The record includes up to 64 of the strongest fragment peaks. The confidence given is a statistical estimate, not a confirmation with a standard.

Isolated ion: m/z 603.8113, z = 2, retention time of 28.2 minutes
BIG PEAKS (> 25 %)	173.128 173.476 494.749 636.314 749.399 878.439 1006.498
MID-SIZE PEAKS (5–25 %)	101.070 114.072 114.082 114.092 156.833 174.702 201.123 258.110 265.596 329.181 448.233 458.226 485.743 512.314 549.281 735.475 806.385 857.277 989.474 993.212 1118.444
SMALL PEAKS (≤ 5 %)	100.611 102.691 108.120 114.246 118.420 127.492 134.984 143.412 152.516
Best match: TVQEISTC[Carbamidomethyl]IR (confidence 99%)
Mods: carbamidomethylation on C8
Chemical formula: C49H87N15O18S
Precursor mass error: +0.5 ppm
Explained intensity: 78%
Bonds covered: 6 of 9
Neutral mass: 1205.608 Da
Specificity: one end was not made by the enzyme
Stretches of unproven order: T1-V2, C8-R10
Peaks accounted for: immonium Q at 101.070, a2 at 173.128, b2 at 201.123, internal-QE at 258.110, b3 at 329.181, y3 at 448.233, b4 at 458.226, y8-H2O^2 at 494.749, y4 at 549.281, y5 at 636.314, y6 at 749.399, y7 at 878.439, y8-NH3 at 989.474, y8 at 1006.498

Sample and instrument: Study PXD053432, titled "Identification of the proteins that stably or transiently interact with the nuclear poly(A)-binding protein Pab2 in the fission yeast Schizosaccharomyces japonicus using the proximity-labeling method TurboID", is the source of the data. Species sampled: Schizosaccharomyces japonicus. The sample: material: vegetative cells; genotype: parental strain (untagged); treatment: no bait (parental control); extract: streptavidin enrichment of biotinylated proteins. Proteolytic enzyme: trypsin. Spectra were recorded on Orbitrap Fusion using HCD fragmentation.